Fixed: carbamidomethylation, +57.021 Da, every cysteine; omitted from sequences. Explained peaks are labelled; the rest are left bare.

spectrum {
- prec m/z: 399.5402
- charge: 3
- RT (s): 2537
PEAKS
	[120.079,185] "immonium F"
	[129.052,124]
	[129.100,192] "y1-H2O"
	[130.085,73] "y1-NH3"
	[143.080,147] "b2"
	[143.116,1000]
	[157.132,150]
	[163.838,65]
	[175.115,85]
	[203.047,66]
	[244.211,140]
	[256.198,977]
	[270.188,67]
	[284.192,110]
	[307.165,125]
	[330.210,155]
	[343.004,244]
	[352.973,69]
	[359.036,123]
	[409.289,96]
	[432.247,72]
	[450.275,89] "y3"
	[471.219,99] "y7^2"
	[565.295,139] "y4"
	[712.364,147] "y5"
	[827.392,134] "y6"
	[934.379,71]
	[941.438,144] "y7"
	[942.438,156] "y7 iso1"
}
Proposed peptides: {"AALNDFDRFK": "almost certain"}
Modified residues: none; Elemental formula: C54H81N15O16; Monoisotopic mass: 1195.5986 Da; Share of listed intensity explained: 29%; Backbone bonds with an ion: 6 of 9; Residues the ladder does not order: R8-K10

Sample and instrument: This one is from Arabidopsis thaliana. Digestion enzyme: trypsin. Mass spectrometer: Orbitrap Exploris 480. Fragmentation method: HCD.